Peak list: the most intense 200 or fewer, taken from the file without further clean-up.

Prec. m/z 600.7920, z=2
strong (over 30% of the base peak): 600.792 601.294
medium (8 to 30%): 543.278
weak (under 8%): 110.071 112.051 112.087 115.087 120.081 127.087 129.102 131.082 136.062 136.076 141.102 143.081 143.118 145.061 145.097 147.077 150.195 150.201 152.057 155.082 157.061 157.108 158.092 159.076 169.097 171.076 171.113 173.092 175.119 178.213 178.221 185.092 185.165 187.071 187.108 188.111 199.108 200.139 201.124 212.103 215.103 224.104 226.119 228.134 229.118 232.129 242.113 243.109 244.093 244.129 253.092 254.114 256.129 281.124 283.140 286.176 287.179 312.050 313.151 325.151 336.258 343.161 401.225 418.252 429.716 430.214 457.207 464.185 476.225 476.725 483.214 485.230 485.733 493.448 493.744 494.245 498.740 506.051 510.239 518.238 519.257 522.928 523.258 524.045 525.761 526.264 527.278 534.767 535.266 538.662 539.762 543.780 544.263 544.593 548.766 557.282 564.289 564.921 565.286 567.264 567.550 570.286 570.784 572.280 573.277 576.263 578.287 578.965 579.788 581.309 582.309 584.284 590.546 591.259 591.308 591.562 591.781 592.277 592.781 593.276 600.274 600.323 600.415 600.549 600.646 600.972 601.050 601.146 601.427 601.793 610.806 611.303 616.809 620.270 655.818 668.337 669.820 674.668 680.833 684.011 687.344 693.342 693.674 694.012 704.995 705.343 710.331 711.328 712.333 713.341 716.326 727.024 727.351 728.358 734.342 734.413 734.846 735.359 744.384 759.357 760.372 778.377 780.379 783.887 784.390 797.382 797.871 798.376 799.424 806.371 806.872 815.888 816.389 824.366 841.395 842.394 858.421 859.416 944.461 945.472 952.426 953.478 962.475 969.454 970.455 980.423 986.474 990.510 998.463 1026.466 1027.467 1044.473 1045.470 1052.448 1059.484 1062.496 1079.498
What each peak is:
y1 +R	175.119
y3 +SR	418.252
y4 +Y	581.309
y5 +Y	744.384
y6 +N	858.421
y6^2	429.716
y7 +Q	986.474
y7^2	493.744
y8^2 +V	543.278
b2 +DV	215.103
b3 +Q	343.161
b4 +N	457.207
b5 +Y	620.270
b8 +YSR	1026.466
y1-H2O	157.108
y1-NH3	158.092
y3-NH3	401.225
y4-NH3	564.289
y5-NH3	727.351
y6-NH3	841.395
y7-NH3	969.454
y7-NH3^2	485.230
y8-NH3^2	534.767
b3-H2O	325.151
a2	187.108
a8	998.463
precursor-H2O^2	591.781
precursor-NH3^2	592.277
precursor^2	600.792
internal VQ-CO	200.139
internal VQ	228.134
internal QN	243.109
imm(R-NH3)	112.087
imm(Y)	136.076
a2+i	188.111
y6^2+i	430.214
y7-NH3^2+i	485.733
y7^2+i	494.245
y8-NH3^2+i	535.266
y8^2+i	543.780
y4+i	582.309
precursor-NH3^2+i	592.781
y5-NH3+i	728.358
y6-NH3+i	842.394
y7-NH3+i	970.455
b8+i	1027.467
Best hit: DVQNYYSRR (prob. 99%)
Modified residues: none
Bond coverage: 7 of 8
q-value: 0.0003
Protein: Protein SCAF11 (SCAF11, Q99590)
Protein's organism: Homo sapiens
Neutral mass: 1199.569 Da
Stretches of unproven order: S7-R8

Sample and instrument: Sample organism: Homo sapiens. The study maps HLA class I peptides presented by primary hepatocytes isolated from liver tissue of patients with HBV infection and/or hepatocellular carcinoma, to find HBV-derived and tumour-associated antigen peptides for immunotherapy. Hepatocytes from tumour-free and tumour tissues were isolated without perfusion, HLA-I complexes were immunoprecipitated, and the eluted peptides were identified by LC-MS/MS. The sample: extract: HLA-I bound peptides (immunoprecipitation). Enzyme: none (no digestion step). The measurements used Orbitrap Fusion Lumos as the mass spectrometer and HCD for fragmentation.